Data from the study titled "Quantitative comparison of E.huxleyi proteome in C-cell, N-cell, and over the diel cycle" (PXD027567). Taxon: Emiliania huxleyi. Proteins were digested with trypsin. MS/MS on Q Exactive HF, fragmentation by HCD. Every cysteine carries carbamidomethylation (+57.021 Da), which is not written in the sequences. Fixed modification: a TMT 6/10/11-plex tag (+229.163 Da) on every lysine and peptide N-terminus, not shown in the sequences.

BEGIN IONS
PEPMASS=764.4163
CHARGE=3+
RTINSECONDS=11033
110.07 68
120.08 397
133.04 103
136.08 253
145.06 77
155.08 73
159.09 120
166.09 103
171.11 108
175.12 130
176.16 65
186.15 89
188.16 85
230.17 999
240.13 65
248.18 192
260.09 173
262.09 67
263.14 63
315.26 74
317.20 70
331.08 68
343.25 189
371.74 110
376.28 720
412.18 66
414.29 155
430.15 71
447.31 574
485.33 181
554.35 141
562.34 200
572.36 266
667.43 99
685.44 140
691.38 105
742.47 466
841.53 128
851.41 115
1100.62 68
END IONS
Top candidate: LAASLGVSGDLGAVCEDAK
Probability correct: 0.99
Chemical formula: C92[13C]8H169N23[15N]2O33S
Bond coverage: 13 of 18
Observed mass: 2290.227 Da
Fragment ions: Imm-C(cam) 133.04, int. SG 145.06, int. LG 171.11, whole tag 230.17, int. SGD 260.09, a1 315.26, b1 343.25, y1 376.28, b2 414.29, y2 447.31, b3 485.33, b4-H2O 554.35, y3 562.34, b4 572.36, b5-H2O 667.43, b5 685.44, y4 691.38, b6 742.47, b7 841.53, y5 851.41, b10 1100.62